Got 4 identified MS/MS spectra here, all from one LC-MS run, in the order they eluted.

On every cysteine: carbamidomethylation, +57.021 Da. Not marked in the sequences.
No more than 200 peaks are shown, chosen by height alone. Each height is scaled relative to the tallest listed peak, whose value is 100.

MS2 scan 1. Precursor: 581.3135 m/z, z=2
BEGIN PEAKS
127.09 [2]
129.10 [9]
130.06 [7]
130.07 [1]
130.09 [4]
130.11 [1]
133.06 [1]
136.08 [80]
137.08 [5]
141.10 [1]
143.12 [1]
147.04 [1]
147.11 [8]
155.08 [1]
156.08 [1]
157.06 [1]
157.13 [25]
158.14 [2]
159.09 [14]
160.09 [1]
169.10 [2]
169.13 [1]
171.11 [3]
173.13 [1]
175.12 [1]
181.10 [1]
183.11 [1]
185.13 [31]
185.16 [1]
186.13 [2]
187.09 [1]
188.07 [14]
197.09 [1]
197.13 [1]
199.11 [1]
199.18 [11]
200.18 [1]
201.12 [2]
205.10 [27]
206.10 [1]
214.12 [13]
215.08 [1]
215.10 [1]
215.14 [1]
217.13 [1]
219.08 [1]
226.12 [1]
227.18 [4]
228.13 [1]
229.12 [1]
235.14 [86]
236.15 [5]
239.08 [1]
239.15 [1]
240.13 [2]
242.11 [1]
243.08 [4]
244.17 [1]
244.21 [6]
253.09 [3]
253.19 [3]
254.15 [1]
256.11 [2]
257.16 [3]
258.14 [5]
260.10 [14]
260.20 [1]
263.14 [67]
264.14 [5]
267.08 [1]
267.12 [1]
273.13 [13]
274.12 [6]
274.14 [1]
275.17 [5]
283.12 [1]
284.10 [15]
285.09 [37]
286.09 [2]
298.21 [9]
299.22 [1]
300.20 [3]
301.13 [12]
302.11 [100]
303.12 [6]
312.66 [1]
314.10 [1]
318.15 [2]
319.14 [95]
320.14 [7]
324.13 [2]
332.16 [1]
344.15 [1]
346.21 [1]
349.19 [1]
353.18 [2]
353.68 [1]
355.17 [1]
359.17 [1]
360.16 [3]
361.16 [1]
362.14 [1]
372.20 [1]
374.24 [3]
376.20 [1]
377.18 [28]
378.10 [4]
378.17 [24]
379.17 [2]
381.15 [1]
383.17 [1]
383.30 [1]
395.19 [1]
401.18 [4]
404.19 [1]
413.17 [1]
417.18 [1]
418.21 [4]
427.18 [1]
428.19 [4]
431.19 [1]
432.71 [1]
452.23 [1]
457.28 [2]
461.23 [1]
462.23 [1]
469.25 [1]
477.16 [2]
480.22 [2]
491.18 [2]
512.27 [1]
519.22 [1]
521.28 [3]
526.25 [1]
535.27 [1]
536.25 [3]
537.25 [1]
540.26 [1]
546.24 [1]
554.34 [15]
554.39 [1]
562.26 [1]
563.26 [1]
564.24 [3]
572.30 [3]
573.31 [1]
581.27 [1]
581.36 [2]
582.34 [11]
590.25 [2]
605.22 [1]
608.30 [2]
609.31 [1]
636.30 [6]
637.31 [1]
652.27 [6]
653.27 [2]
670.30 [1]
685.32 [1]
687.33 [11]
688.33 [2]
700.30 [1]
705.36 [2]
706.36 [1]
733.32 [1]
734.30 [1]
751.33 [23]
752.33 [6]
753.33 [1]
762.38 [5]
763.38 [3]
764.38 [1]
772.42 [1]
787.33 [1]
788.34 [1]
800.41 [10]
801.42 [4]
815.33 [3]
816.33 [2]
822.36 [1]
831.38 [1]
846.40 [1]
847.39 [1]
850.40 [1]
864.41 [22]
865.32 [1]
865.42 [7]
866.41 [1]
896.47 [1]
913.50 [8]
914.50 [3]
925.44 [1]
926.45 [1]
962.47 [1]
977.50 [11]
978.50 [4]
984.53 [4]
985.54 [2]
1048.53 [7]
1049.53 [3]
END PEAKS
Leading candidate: LALLDDM[Oxidation]VQK - 99%
Error: +1.1 ppm
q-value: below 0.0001
Measured neutral mass: 1160.612 Da
Explained peaks: y1 at 147.11 | y2 at 275.17 | y3 at 374.24 | y4 at 521.28 | y5 at 636.30 | y6 at 751.33 | y7 at 864.41 | y7 2+ at 432.71 | y8 at 977.50 | y9 at 1048.53 | b2 at 185.13 | b3 at 298.21 | y1-H2O at 129.10 | y1-NH3 at 130.09 | y2-H2O at 257.16 | y2-NH3 at 258.14 | y4-CH4SO at 457.28 | y6-CH4SO at 687.33 | y6-H2O at 733.32 | y6-NH3 at 734.30 | y7-CH4SO at 800.41 | y7-H2O at 846.40 | y8-CH4SO at 913.50 | y9-CH4SO at 984.53 | a2 at 157.13 | p-H2O 2+ at 572.30 | a2 isotope at 158.14 | b2 isotope at 186.13 | b3 isotope at 299.22 | y5 isotope at 637.31 | y6-CH4SO isotope at 688.33 | y6 isotope at 752.33 | y6 2nd isotope at 753.33 | y7-CH4SO isotope at 801.42 | y7-H2O isotope at 847.39 | y7 isotope at 865.42 | y7 2nd isotope at 866.41 | y8-CH4SO isotope at 914.50 | y8 isotope at 978.50 | y9-CH4SO isotope at 985.54 | y9 isotope at 1049.53
Looks chimeric with: DHAGVGDYYGPFDAQK [z=3] - b2 at 253.09 | b3 at 324.13 | y3 at 346.21 | b4 at 381.15 | y4 at 461.23 | b5 at 480.22 | y5 at 608.30 | b7 at 652.27 | y6 at 705.36 | y7 at 762.38 | b8 at 815.33 | y8 at 925.44

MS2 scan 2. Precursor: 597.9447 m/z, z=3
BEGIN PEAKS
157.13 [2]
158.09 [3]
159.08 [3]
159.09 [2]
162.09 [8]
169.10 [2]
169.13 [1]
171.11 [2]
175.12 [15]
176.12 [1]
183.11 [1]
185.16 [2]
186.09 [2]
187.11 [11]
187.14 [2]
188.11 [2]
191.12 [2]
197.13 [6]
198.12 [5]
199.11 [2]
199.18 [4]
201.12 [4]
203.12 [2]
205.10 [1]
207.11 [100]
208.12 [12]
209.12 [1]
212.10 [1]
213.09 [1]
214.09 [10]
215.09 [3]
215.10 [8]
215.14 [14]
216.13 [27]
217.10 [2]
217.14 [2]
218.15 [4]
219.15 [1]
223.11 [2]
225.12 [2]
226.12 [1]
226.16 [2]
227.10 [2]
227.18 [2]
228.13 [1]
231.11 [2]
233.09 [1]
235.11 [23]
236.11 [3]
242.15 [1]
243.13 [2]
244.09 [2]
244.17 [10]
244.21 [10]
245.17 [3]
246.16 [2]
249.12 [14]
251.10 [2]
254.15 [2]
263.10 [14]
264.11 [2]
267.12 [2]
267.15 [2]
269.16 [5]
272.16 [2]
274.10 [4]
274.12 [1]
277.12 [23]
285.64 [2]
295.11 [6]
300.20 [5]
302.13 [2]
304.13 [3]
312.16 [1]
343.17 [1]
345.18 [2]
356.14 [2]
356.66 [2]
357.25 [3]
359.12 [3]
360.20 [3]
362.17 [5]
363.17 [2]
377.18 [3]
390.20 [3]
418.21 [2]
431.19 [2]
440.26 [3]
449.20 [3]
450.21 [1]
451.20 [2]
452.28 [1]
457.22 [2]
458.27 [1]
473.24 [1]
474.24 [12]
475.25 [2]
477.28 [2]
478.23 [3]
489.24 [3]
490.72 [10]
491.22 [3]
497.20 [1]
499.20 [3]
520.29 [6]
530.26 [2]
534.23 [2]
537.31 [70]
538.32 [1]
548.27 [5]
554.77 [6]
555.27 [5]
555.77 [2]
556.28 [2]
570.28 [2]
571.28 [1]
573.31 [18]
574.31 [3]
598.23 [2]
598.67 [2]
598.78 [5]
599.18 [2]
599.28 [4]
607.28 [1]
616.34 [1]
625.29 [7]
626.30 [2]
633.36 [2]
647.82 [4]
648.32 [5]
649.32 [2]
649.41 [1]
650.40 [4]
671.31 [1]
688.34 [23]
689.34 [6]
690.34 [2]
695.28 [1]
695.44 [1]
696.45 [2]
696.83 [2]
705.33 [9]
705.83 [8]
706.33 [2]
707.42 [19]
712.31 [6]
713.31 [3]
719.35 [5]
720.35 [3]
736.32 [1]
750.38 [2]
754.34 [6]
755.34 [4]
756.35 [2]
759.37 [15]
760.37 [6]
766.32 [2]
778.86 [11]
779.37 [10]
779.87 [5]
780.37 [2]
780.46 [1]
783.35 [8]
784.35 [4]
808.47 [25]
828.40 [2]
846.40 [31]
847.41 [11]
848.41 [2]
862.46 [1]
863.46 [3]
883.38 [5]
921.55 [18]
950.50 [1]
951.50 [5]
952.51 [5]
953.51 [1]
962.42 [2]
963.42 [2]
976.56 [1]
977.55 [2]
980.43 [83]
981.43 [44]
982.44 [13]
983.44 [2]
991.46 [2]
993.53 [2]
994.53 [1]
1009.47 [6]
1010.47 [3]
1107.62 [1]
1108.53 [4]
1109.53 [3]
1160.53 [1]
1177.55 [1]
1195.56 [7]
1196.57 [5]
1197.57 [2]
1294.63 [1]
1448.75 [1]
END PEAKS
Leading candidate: FM[Oxidation]FGVNAYSADVNNAR - 99%
Error: +4.3 ppm
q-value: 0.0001
Measured neutral mass: 1790.812 Da
Explained peaks: y1 at 175.12 | y2 at 246.16 | y3 at 360.20 | y4 at 474.24 | y5 at 573.31 | y6 at 688.34 | y7 at 759.37 | y8 at 846.40 | y9 at 1009.47 | b2 at 295.11 | b4 at 499.20 | b6 at 712.31 | b7 at 783.35 | y1-NH3 at 158.09 | y3-NH3 at 343.17 | y4-NH3 at 457.22 | y5-NH3 at 556.28 | y6-NH3 at 671.31 | y8-H2O at 828.40 | y9-H2O at 991.46 | b2-CH4SO at 231.11 | b6-CH4SO at 648.32 | b6-NH3 at 695.28 | b7-CH4SO at 719.35 | b7-NH3 at 766.32 | a2 at 267.12 | y1 isotope at 176.12 | y4 isotope at 475.25 | y5 isotope at 574.31 | b6-CH4SO isotope at 649.32 | y6 isotope at 689.34 | y6 2nd isotope at 690.34 | b6 isotope at 713.31 | b7-CH4SO isotope at 720.35 | y7 isotope at 760.37 | b7 isotope at 784.35 | y8 isotope at 847.41 | y8 2nd isotope at 848.41 | y9 isotope at 1010.47

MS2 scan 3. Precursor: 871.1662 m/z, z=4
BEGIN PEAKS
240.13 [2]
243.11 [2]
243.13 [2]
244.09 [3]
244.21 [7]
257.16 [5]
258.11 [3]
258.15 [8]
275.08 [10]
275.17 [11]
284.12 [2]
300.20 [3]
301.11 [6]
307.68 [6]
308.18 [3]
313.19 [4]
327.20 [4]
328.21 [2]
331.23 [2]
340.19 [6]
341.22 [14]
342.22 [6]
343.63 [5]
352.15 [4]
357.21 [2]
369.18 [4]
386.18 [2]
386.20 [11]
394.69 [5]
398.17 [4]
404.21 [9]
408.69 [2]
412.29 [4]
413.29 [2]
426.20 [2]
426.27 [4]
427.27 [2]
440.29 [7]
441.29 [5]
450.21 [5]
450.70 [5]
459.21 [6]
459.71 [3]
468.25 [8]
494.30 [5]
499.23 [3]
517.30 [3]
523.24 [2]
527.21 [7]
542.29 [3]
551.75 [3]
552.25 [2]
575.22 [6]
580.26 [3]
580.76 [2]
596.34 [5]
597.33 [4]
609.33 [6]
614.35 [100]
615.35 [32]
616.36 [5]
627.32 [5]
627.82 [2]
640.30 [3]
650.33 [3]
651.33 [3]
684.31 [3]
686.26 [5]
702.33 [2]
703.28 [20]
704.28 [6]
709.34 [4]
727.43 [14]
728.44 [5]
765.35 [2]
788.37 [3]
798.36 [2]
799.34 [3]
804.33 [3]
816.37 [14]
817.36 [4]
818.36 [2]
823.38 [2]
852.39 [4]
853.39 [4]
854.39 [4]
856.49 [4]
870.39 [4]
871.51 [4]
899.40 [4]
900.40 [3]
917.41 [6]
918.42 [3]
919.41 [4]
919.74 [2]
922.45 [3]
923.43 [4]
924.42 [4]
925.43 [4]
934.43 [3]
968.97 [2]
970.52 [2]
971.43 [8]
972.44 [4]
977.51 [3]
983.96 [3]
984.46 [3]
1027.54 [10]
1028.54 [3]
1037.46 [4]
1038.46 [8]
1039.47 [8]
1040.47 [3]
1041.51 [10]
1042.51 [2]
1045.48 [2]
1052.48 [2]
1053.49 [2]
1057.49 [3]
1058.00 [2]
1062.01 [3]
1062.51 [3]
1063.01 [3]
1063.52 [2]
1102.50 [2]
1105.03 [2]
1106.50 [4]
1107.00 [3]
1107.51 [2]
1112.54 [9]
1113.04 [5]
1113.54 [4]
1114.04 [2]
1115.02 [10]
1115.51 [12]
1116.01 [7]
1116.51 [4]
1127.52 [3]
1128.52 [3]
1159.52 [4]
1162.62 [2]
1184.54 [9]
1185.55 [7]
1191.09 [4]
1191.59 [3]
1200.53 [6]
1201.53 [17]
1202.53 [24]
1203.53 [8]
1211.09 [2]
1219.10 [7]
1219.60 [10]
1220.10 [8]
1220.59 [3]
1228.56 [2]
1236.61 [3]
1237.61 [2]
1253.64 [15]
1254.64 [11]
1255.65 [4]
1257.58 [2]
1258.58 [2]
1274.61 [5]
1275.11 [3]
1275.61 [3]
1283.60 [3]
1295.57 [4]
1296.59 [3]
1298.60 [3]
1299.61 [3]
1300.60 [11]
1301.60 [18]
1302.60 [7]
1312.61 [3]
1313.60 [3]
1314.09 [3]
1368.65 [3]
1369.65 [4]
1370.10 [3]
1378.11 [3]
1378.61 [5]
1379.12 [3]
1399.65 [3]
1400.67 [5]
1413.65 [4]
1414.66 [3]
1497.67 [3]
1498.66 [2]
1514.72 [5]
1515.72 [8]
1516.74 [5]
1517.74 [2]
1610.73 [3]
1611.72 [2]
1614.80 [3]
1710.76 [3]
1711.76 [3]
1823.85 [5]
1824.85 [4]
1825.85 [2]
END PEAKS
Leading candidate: NCKGDQITQGGVTWNAHVFDPEGNEIPIEQK - 99%
Error: -0.3 ppm
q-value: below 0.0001
Measured neutral mass: 3480.636 Da
Explained peaks: y2 at 275.17 | y3 at 404.21 | y4 at 517.30 | y5 at 614.35 | y5 2+ at 307.68 | y6 at 727.43 | y7 at 856.49 | y8 at 970.52 | y9 at 1027.54 | y11 at 1253.64 | y11 2+ at 627.32 | y12 at 1368.65 | y13 at 1515.72 | y14 at 1614.80 | y17 2+ at 968.97 | y18 2+ at 1062.01 | y19 2+ at 1112.54 | y22 2+ at 1219.10 | b2 at 275.08 | b5 at 575.22 | b6 at 703.28 | b6 2+ at 352.15 | b7 at 816.37 | b7 2+ at 408.69 | b8 at 917.41 | b8 2+ at 459.21 | b9 at 1045.48 | b9 2+ at 523.24 | b10 at 1102.50 | b10 2+ at 551.75 | b11 at 1159.52 | b11 2+ at 580.26 | b17 2+ at 934.43 | b18 2+ at 983.96 | b19 2+ at 1057.49 | b20 2+ at 1115.02 | b24 2+ at 1313.60 | b25 2+ at 1378.11 | y2-H2O at 257.16 | y2-NH3 at 258.15 | y3-H2O at 386.20 | y5-H2O at 596.34 | y11-NH3 at 1236.61 | y23-NH3 2+ at 1274.61 | b6-NH3 at 686.26 | b6-NH3 2+ at 343.63 | b7-H2O at 798.36 | b7-NH3 at 799.34 | b8-H2O at 899.40 | b8-H2O 2+ at 450.21 | b20-NH3 2+ at 1106.50 | a7 at 788.37 | int(QGG) at 243.11 | int(EI) at 243.13 | int(DQ) at 244.09 | int(EQ) at 258.11 | int(PEG) at 284.12 | int(GDQ) at 301.11 | int(EIP) at 340.19 | int(PEGN) at 398.17 | int(PIEQ) at 468.25 | int(HVFD) at 499.23 | int(PEGNE) at 527.21 | int(PEGNEI) at 640.30 | y5 2+ isotope at 308.18 | b8-H2O 2+ isotope at 450.70 | b8 2+ isotope at 459.71 | b10 2+ isotope at 552.25 | b11 2+ isotope at 580.76 | y5 isotope at 615.35 | y5 2nd isotope at 616.36 | y11 2+ isotope at 627.82 | b6 isotope at 704.28 | y6 isotope at 728.44 | b8-H2O isotope at 900.40 | b8 isotope at 918.42 | b8 2nd isotope at 919.41 | b18 2+ isotope at 984.46 | y9 isotope at 1028.54 | b19 2+ isotope at 1058.00 | y18 2+ isotope at 1062.51 | y18 2+ 2nd isotope at 1063.01 | y18 2+ 3rd isotope at 1063.52 | b20-NH3 2+ isotope at 1107.00 | b20-NH3 2+ 2nd isotope at 1107.51 | y19 2+ isotope at 1113.04 | y19 2+ 2nd isotope at 1113.54 | y19 2+ 3rd isotope at 1114.04 | b20 2+ isotope at 1115.51 | b20 2+ 2nd isotope at 1116.01 | b20 2+ 3rd isotope at 1116.51 | y22 2+ isotope at 1219.60 | y22 2+ 2nd isotope at 1220.10 | y22 2+ 3rd isotope at 1220.59 | y11-NH3 isotope at 1237.61 | y11 isotope at 1254.64 | y11 2nd isotope at 1255.65 | y23-NH3 2+ isotope at 1275.11 | y23-NH3 2+ 2nd isotope at 1275.61 | y12 isotope at 1369.65 | b25 2+ isotope at 1378.61 | b25 2+ 2nd isotope at 1379.12
Looks chimeric with: ILNVVYNASDNDFVR [z=2] - b3 at 341.22 | b4 at 440.29 | y5 at 650.33 | y6 at 765.35 | y7 at 852.39 | y8 at 923.43 | y9 at 1037.46 | y10 at 1200.53

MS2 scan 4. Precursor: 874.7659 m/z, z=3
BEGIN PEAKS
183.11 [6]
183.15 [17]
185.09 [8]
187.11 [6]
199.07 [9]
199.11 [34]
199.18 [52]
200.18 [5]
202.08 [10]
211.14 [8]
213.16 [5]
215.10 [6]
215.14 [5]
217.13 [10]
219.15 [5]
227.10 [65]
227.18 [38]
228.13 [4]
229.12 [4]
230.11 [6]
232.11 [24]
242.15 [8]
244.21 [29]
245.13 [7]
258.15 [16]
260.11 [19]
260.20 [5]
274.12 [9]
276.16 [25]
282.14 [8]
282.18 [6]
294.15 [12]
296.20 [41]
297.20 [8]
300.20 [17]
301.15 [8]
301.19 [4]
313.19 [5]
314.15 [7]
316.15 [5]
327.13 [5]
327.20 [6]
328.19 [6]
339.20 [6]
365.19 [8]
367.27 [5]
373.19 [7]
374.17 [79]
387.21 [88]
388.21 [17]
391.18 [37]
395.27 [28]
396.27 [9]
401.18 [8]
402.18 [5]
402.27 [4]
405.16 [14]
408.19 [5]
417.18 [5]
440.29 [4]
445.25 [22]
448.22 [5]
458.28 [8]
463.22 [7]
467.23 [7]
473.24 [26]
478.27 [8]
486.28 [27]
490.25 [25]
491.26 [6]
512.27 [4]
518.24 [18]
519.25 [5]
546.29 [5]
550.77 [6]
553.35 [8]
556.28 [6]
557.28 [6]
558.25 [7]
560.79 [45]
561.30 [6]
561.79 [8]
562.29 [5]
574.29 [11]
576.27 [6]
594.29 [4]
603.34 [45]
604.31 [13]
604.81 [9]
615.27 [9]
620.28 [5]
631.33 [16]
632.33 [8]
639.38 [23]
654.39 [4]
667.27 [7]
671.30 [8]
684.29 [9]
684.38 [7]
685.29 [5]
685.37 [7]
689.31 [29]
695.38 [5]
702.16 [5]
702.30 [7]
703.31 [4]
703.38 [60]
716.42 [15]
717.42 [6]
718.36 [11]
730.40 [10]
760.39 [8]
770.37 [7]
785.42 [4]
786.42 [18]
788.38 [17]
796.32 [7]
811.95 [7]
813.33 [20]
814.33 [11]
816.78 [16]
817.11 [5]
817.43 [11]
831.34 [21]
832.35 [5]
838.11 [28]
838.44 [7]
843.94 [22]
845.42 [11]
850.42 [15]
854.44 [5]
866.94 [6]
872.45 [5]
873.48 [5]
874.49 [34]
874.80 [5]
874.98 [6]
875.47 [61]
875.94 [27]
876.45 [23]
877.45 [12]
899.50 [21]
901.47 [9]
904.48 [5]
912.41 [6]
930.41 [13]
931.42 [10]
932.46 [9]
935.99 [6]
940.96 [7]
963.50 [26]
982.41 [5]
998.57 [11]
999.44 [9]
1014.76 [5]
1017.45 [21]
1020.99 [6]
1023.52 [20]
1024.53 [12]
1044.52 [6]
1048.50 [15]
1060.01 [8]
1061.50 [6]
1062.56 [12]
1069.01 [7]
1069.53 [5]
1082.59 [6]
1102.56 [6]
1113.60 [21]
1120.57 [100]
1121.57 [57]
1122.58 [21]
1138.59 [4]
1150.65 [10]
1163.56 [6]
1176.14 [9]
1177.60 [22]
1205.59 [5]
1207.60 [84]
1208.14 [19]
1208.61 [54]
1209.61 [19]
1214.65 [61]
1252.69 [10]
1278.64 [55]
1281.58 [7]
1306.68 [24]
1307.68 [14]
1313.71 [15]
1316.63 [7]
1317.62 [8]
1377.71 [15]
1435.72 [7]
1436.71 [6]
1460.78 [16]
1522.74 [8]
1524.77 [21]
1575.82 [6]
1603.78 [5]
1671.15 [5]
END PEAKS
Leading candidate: LICVPTTSGNGSEVSPFCILVDEK - 99%
Error: +1.6 ppm
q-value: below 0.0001
Measured neutral mass: 2621.276 Da
Explained peaks: y2 at 276.16 | y3 at 391.18 | y4 at 490.25 | y5 at 603.34 | y6 at 716.42 | y8 at 1023.52 | y8 2+ at 512.27 | y9 at 1120.57 | y9 2+ at 560.79 | y10 at 1207.60 | y10 2+ at 604.31 | y11 at 1306.68 | y12 at 1435.72 | y12 2+ at 718.36 | y13 at 1522.74 | y20 2+ at 1069.01 | b2 at 227.18 | b3 at 387.21 | b4 at 486.28 | b6 at 684.38 | b7 at 785.42 | b8 at 872.45 | b13 at 1316.63 | y2-H2O at 258.15 | y9-H2O at 1102.56 | y20-H2O 2+ at 1060.01 | b8-H2O at 854.44 | a2 at 199.18 | a4 at 458.28 | int(SEV) at 316.15 | int(LVD) at 328.19 | int(ICV) at 373.19 | int(PFC) at 405.16 | int(PFCI) at 518.24 | int(PTTSGN) at 558.25 | int(PFCIL) at 631.33 | int(PFCILV) at 730.40 | a2 isotope at 200.18 | b3 isotope at 388.21 | y4 isotope at 491.26 | int(PFCI) isotope at 519.25 | y10 2+ isotope at 604.81 | int(PFCIL) isotope at 632.33 | y6 isotope at 717.42 | y8 isotope at 1024.53 | y9 isotope at 1121.57 | y9 2nd isotope at 1122.58 | y10 isotope at 1208.61 | y10 2nd isotope at 1209.61 | y11 isotope at 1307.68 | y12 isotope at 1436.71

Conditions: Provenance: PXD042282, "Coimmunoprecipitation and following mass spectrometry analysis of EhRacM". Organism(s): Entamoeba histolytica HM-1:IMSS. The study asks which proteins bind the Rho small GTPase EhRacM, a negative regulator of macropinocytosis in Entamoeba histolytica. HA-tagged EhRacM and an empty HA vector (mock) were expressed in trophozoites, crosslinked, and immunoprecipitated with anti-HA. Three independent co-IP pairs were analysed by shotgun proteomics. Recorded for this sample: strain: HM-1:IMSS; material: trophozoites; genotype: HA-EhRacM overexpression; treatment: DSP crosslinking; medium: BIS medium; extract: anti-HA co-immunoprecipitation eluate. Proteins were cut into peptides with trypsin. Instrument | Orbitrap Fusion Lumos.